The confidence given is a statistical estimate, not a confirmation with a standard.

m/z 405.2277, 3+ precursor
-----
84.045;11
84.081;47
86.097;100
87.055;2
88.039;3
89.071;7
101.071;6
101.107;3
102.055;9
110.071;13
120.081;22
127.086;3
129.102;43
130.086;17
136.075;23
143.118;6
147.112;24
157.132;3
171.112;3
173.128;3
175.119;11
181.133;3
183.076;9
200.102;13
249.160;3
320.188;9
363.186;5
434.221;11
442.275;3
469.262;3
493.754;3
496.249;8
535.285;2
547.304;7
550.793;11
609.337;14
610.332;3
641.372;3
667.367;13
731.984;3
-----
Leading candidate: LYRPHLASEK
Match confidence: 99%
Modified residues: none
Formula: C55H88N16O15
Calculated mass: 1212.6615 Da
Error: -0.2 ppm
Share of listed intensity explained: 71%
Species: Homo sapiens
Observed mass: 1212.661 Da
Residues the ladder does not order: R3-H5, S8-E9
Assigned peaks:
84.05,immonium E-H2O
84.08,immonium K-NH3
86.10,immonium L/I
101.11,immonium K
102.06,immonium E
110.07,immonium H
129.10,y1-H2O
130.09,y1-NH3
136.08,immonium Y
147.11,y1
249.16,a2
363.19,y3
434.22,y4
469.26,y8++
547.30,y5
550.79,y9++
667.37,b5

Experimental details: The sample analysed here came from Homo sapiens. Sample details: strain: M9-ENL1; material: cell lysate; extract: neutravidin pull-down with biotinylated micheliolide probe. The peptides come from proteins digested with trypsin. Tandem mass spectra were obtained on Q Exactive Plus by means of HCD fragmentation.